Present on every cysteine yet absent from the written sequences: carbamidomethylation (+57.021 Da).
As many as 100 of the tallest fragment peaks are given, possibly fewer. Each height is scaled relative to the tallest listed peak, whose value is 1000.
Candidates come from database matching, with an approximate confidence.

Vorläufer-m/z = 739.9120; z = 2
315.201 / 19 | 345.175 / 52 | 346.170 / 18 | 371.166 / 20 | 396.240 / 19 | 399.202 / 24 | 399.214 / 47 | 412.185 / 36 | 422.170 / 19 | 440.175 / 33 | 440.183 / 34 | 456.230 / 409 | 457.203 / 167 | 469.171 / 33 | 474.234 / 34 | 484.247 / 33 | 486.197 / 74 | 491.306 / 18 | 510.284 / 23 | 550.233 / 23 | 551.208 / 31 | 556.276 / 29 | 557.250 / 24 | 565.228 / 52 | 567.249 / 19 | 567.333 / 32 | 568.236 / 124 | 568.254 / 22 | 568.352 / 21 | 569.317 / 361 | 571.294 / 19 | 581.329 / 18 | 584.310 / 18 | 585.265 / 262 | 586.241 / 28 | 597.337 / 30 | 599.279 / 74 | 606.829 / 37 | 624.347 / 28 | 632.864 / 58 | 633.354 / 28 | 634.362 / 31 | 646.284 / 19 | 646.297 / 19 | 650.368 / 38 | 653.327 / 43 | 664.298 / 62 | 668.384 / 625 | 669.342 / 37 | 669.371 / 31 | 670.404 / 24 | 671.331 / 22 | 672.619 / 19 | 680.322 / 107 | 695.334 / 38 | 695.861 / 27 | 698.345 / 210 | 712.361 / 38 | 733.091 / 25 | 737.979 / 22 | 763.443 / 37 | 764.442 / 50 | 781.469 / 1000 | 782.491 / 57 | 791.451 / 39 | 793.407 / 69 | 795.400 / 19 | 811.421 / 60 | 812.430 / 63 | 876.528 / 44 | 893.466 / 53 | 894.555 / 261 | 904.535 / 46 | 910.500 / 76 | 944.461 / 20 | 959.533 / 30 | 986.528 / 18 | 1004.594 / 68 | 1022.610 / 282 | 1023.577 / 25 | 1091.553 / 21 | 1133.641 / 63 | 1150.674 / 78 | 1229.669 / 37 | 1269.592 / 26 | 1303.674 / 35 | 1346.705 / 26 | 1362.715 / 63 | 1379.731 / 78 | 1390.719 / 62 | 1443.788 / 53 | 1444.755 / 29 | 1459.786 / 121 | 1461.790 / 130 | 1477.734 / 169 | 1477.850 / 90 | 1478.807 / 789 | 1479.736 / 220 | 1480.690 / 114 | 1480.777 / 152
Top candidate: VDNQQIIVLGHSR - 99%
Calculated mass: 1477.8001 Da | Backbone bonds with an ion: 10 of 12 | Protein: Alpha/beta fold hydrolase (D1632_15105, A0A3M7LBQ2) | Order taken from the database: H11-R13
Labelled peaks: y7 = 781.47; precursor = 1478.81; y6 = 668.38; y4 = 456.23; y5 = 569.32; y9 = 1022.61; b5 = 585.27; y8 = 894.56; b6 = 698.35; b4 = 457.20; b5-17 = 568.24; y10 = 1150.67; y12 = 1379.73; b8 = 910.50; int DNQQ = 486.20; b7-18 = 793.41; y9-18 = 1004.59; y12-17 = 1362.72; b7+i = 812.43; y10-17 = 1133.64; b7 = 811.42; y11(2+) = 632.86; b8-17 = 893.47; y7-17 = 764.44; y3 = 399.21; y8-18 = 876.53; y6-18 = 650.37; y7-18 = 763.44; b4-17 = 440.18; y10-17(2+) = 567.33; y11-17(2+) = 624.35; b9 = 1023.58; int NQQ = 371.17; b5-18 = 567.25

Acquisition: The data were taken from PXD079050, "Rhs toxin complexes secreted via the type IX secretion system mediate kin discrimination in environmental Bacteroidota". Material from Chryseobacterium nematophagum was analysed. Sample details: material: culture supernatant (secreted proteins); time: overnight culture; extract: TCA precipitation. Cleavage enzyme: trypsin. The mass spectrometer used for acquisition was timsTOF HT.